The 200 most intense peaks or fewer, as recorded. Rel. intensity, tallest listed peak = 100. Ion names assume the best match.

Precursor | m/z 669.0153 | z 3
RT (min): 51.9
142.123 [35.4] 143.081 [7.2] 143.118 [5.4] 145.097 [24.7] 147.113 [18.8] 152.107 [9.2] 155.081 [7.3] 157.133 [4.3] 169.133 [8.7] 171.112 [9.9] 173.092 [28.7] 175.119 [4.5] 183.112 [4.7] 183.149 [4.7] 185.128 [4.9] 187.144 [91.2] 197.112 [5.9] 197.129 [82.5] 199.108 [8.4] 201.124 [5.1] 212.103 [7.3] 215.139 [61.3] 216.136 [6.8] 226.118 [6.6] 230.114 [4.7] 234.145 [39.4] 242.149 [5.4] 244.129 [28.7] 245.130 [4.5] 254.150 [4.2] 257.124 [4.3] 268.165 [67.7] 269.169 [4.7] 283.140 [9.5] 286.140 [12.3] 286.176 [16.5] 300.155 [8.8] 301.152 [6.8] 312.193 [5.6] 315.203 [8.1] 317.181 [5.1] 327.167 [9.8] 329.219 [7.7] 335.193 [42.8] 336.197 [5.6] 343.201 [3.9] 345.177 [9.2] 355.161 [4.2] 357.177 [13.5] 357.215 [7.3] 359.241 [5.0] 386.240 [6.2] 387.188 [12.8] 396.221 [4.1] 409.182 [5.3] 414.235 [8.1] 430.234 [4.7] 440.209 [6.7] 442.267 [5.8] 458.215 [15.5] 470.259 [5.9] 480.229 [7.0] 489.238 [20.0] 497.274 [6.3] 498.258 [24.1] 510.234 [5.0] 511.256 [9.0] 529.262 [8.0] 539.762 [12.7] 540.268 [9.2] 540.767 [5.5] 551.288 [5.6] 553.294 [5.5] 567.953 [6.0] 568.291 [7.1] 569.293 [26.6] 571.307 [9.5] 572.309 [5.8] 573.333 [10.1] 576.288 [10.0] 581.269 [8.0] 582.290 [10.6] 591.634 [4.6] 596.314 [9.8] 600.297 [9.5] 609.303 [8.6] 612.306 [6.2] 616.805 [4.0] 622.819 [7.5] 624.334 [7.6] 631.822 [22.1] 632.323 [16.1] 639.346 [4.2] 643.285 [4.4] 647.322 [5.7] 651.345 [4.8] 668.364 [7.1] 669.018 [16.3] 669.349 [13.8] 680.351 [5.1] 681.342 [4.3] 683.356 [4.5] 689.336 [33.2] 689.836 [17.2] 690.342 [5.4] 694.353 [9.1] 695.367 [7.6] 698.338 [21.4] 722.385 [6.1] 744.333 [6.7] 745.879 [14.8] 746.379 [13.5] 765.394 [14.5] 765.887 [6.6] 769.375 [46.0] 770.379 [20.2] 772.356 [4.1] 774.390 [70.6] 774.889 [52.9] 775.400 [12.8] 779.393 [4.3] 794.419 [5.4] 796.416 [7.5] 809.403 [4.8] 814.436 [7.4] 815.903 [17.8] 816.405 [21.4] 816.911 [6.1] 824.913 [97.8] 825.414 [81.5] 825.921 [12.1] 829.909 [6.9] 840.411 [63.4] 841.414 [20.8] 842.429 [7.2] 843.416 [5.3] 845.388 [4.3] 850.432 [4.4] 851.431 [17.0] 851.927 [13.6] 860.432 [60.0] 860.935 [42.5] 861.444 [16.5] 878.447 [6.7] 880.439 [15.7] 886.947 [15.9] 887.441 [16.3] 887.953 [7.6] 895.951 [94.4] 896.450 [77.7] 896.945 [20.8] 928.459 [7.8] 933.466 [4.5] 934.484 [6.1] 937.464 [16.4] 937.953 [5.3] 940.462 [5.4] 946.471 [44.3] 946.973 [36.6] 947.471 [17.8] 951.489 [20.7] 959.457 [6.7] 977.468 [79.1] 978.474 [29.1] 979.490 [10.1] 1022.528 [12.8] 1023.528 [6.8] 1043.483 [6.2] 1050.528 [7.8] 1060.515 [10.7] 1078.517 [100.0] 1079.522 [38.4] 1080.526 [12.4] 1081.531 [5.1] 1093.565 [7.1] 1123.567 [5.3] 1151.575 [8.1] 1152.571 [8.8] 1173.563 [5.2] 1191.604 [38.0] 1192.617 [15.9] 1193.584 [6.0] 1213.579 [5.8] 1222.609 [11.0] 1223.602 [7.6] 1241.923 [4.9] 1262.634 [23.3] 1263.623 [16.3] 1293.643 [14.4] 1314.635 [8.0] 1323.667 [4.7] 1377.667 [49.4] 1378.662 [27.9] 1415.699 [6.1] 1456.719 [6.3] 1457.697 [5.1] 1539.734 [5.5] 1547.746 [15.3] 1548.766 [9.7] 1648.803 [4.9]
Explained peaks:
mz,ion
143.081,AA internal
143.118,GL-CO internal
145.097,TA-CO internal
147.113,y1
155.081,TA-H2O internal
157.133,AL-CO internal
171.112,GL internal
173.092,TA internal
185.128,AL internal
187.144,a2
197.129,b2-H2O
212.103,ATG-H2O internal
215.139,b2
216.136,y2-H2O
226.118,TAA-H2O internal
230.114,ATG internal
234.145,y2
244.129,TAA internal
245.130,TAA internal M+1
268.165,b3-H2O
269.169,b3-H2O M+1
286.140,GLD internal
286.176,b3
300.155,LDA internal
301.152,AATG internal
317.181,y3-H2O
329.219,a4
335.193,y3
336.197,y3 M+1
343.201,ATGL internal
345.177,TAAT internal
357.177,GLDA internal
357.215,b4
387.188,TGLD internal
409.182,HAAE internal
480.229,y9-H2O 2+
489.238,y9 2+
497.274,b6-H2O
498.258,y4
539.762,y10 2+
540.268,y10 2+ M+1
540.767,y10 2+ M+2
551.288,y5-H2O
569.293,y5
622.819,y12-H2O 2+
631.822,y12 2+
632.323,y12 2+ M+1
669.018,precursor 3+
669.349,precursor 3+ M+1
689.336,y13 2+
689.836,y13 2+ M+1
690.342,y13 2+ M+2
698.338,y6
745.879,y14 2+
746.379,y14 2+ M+1
769.375,y7
770.379,y7 M+1
774.390,y15 2+
774.889,y15 2+ M+1
796.416,b9-H2O
814.436,b9
815.903,y16-H2O 2+
816.405,y16-NH3 2+
816.911,y16-NH3 2+ M+1
824.913,y16 2+
825.414,y16 2+ M+1
825.921,y16 2+ M+2
840.411,y8
841.414,y8 M+1
851.431,y17-H2O 2+
851.927,y17-H2O 2+ M+1
860.432,y17 2+
860.935,y17 2+ M+1
861.444,y17 2+ M+2
886.947,y18-H2O 2+
887.441,y18-H2O 2+ M+1
895.951,y18 2+
896.450,y18 2+ M+1
896.945,y18 2+ M+2
937.464,y19-H2O 2+
937.953,y19-NH3 2+
946.471,y19 2+
946.973,y19 2+ M+1
947.471,y19 2+ M+2
959.457,y9-H2O
977.468,y9
978.474,y9 M+1
1060.515,y10-H2O
1078.517,y10
1079.522,y10 M+1
1080.526,y10 M+2
1081.531,y10 M+3
1191.604,y11
1192.617,y11 M+1
1262.634,y12
1377.667,y13
1378.662,y13 M+1
Peptide call: ITAATGLDALTHAAEAYTSK
Confidence: very high, 99%
Modifications: none; Chemical formula: C87H141N23O31; Error: +3.8 ppm; Explained intensity: 76%; Taxon: Anaerostipes caccae

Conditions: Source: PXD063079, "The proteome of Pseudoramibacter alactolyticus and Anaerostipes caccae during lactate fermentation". Species in the dataset: Anaerostipes caccae and Pseudoramibacter alactolyticus. Conditions of this sample: material: cells; time: mid-exponential phase. Enzyme used for proteolysis: trypsin. How were the spectra acquired? On Q Exactive, using HCD.